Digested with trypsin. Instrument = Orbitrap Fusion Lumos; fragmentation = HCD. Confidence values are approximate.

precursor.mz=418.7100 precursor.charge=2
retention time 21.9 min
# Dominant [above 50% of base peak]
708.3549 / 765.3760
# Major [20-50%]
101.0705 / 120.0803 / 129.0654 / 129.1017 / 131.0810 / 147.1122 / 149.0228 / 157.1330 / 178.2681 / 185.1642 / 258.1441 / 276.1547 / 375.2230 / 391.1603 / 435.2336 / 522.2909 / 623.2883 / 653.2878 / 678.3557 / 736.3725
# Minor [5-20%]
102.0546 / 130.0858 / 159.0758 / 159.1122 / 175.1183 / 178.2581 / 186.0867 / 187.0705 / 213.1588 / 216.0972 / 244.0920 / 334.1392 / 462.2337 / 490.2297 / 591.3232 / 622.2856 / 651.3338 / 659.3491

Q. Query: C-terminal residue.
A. Residue: lysine (K).

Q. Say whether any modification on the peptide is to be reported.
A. No.

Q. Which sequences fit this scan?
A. {"AGGEFVEK": "very strong"}

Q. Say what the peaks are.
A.
147.1122,y1
276.1547,y2
375.2230,y3
522.2909,y4
651.3338,y5
708.3549,y6
765.3760,y7
129.0654,b2
186.0867,b3
129.1017,y1-H2O
130.0858,y1-NH3
258.1441,y2-H2O
101.0705,a2
159.0758,int(GE-CO)
187.0705,int(GE)
244.0920,int(GGE)
334.1392,int(GEF)
391.1603,int(GGEF)
102.0546,imm E
120.0803,imm F

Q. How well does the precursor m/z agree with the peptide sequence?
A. That is an error of -2.6 ppm, since the calculated m/z is 418.7111.

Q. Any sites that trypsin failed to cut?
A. It has none.